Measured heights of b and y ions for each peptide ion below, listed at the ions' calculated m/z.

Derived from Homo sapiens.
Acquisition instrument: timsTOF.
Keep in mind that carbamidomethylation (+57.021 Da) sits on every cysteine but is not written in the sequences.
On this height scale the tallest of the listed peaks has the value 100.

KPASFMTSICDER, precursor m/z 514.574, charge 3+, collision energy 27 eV
[290.1132,27] = y4^2+,
[297.1921,12] = b3,
[304.1616,43] = y2,
[331.6702,29] = b6^2+,
[346.6552,30] = y5^2+,
[384.2242,24] = b4,
[419.1885,30] = y3,
[531.2925,63] = b5,
[579.2191,100] = y4,
[579.7495,10] = y9^2+,
[662.3331,30] = b6,
[692.3032,21] = y5,
[707.3105,32] = y12^2+,
[763.3807,31] = b7,
[779.3352,40] = y6,
[850.4128,27] = b8,
[880.3829,41] = y7,
[963.4968,16] = b9,
[1011.4234,3] = y8,
[1245.5238,10] = y10

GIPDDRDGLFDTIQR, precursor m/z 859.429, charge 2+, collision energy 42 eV
[303.1775,53] = y2,
[517.3093,100] = y4,
[654.3206,44] = b6,
[769.3475,73] = b7,
[779.4046,39] = y6,
[892.4887,37] = y7,
[949.5101,49] = y8,
[1201.5483,50] = b11,
[1543.7388,29] = b14

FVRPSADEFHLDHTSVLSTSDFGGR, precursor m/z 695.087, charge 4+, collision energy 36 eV
[289.1619,71] = y3,
[370.1721,77] = y7^2+,
[387.2007,72] = b7^2+,
[436.2303,86] = y4,
[551.2573,37] = y5,
[593.7856,43] = b10^2+,
[638.2892,98] = y6,
[650.3276,42] = b11^2+,
[707.8411,8] = b12^2+,
[739.3369,91] = y7,
[773.3940,42] = b7,
[776.3706,63] = b13^2+,
[796.3892,41] = y15^2+,
[826.3690,100] = y8,
[826.8944,37] = b14^2+,
[870.4105,81] = b15^2+,
[902.4366,74] = b8,
[919.9446,29] = b16^2+,
[939.4531,68] = y9,
[1020.0027,40] = b18^2+,
[1049.5051,50] = b9

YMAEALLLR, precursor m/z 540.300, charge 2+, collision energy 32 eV
[175.1190,4] = y1,
[288.2030,15] = y2,
[295.1111,8] = b2,
[366.1482,4] = b3,
[401.2871,11] = y3,
[495.1908,5] = b4,
[514.3712,17] = y4,
[566.2279,6] = b5,
[585.4083,25] = y5,
[714.4509,20] = y6,
[785.4880,100] = y7,
[916.5284,17] = y8

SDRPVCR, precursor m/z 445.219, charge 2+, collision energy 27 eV
[203.0663,64] = b2,
[359.1674,52] = b3,
[434.2180,88] = y3,
[531.2708,100] = y4,
[555.2885,51] = b5,
[715.3192,19] = b6

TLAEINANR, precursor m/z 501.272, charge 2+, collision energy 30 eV
[215.1390,4] = b2,
[286.1761,10] = b3,
[289.1619,7] = y2,
[360.1990,6] = y3,
[415.2187,7] = b4,
[474.2419,27] = y4,
[587.3260,39] = y5,
[713.3828,4] = b7,
[716.3686,47] = y6,
[787.4057,100] = y7,
[900.4897,6] = y8

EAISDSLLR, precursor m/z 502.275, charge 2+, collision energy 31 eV
[401.2031,65] = b4,
[488.3191,65] = y4,
[603.3461,100] = y5,
[690.3781,38] = y6,
[803.4622,20] = y7,
[874.4993,13] = y8

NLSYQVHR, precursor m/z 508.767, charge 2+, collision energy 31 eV
[228.1343,11] = b2,
[312.1779,11] = y2,
[315.1663,4] = b3,
[411.2463,12] = y3,
[478.2296,7] = b4,
[539.3049,29] = y4,
[702.3682,38] = y5,
[789.4002,100] = y6,
[842.4155,5] = b7,
[902.4843,1] = y7

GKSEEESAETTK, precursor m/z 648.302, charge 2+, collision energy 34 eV
[478.2508,77] = y4,
[549.2878,54] = y5,
[636.3199,100] = y6,
[765.3625,88] = y7,
[818.3527,69] = b8,
[894.4051,22] = y8,
[947.3953,54] = b9,
[1023.4477,44] = y9,
[1110.4797,44] = y10